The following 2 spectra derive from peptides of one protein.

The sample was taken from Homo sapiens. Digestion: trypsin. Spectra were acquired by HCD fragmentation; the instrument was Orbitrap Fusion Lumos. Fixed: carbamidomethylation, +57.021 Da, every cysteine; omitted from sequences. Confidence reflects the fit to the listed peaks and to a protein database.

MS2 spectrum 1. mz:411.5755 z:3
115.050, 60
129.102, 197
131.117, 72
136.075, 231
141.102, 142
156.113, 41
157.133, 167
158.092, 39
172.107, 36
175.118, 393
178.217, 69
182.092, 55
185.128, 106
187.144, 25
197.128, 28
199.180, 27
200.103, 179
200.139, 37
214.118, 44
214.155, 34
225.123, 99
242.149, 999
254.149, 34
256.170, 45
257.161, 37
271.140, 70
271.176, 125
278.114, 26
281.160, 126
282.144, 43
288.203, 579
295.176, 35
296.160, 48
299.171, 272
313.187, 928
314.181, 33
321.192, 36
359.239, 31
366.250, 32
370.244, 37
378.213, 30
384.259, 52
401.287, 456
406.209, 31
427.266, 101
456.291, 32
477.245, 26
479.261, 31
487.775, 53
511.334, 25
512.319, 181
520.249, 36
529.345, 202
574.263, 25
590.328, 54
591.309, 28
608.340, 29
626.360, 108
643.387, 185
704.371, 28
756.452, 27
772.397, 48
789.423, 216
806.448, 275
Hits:
* LAK[+114.0429]YNQLLR | very strong, 99%
Annotation:
m/z 136.075: imm. Y
m/z 157.133: a2+
m/z 158.092: y1-NH3+
m/z 175.118: y1+
m/z 185.128: b2+
m/z 214.155: int QL-CO
m/z 242.149: int QL
m/z 271.176: y2-NH3+
m/z 278.114: int YN
m/z 288.203: y2+
m/z 314.181: int AK[+114.0429]
m/z 378.213: int K[+114.0429]Y-CO
m/z 384.259: y3-NH3+
m/z 401.287: y3+
m/z 406.209: int K[+114.0429]Y
m/z 427.266: b3+
m/z 477.245: int AK[+114.0429]Y
m/z 511.334: y4-H2O+
m/z 512.319: y4-NH3+
m/z 520.249: int K[+114.0429]YN
m/z 529.345: y4+
m/z 590.328: b4+
m/z 626.360: y5-NH3+
m/z 643.387: y5+
m/z 704.371: b5+
m/z 789.423: y6-NH3+
m/z 806.448: y6+

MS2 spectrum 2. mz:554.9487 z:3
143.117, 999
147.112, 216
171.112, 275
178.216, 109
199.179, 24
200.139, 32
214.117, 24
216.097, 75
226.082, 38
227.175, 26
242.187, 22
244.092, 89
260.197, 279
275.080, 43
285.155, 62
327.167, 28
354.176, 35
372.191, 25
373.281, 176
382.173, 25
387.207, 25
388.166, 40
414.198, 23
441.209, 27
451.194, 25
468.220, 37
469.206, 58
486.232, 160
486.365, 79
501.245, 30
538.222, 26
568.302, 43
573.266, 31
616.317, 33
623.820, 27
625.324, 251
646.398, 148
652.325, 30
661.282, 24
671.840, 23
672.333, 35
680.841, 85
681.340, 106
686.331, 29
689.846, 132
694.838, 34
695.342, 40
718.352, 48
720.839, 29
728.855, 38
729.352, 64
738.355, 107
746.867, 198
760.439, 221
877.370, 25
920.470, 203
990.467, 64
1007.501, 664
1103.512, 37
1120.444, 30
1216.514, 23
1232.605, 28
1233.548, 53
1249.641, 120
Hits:
* AVNEK[+114.0429]SCNCLLLK | very strong, 99%
Annotation:
m/z 143.117: a2+
m/z 147.112: y1+
m/z 171.112: b2+
m/z 199.179: int LL-CO
m/z 214.117: int VN
m/z 216.097: int NE-CO
m/z 226.082: int NE-H2O
m/z 227.175: int LL
m/z 242.187: y2-H2O+
m/z 244.092: int NE
m/z 260.197: y2+
m/z 275.080: int CN
m/z 285.155: b3+
m/z 372.191: b6++
m/z 373.281: y3+
m/z 387.207: int CLL
m/z 388.166: int NCL
m/z 414.198: b4+
m/z 468.220: int NEK[+114.0429]-H2O
m/z 486.232: int NEK[+114.0429]
m/z 486.365: y4+
m/z 573.266: int NEK[+114.0429]S
m/z 616.317: y9-H2O++
m/z 625.324: y9++
m/z 646.398: y5+
m/z 680.841: y10-H2O++
m/z 681.340: y10-H2O++ isotope
m/z 689.846: y10++
m/z 738.355: y11-NH3++
m/z 746.867: y11++
m/z 760.439: y6+
m/z 920.470: y7+
m/z 990.467: y8-NH3+
m/z 1007.501: y8+
m/z 1232.605: y9-NH3+
m/z 1249.641: y9+

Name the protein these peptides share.
Alpha-enolase (ENO1, P06733).

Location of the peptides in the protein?
AVNEKSCNCLLLK (331-343), LAKYNQLLR (404-412).

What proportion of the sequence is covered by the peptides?
They account for 22 of the protein's 434 residues (5%).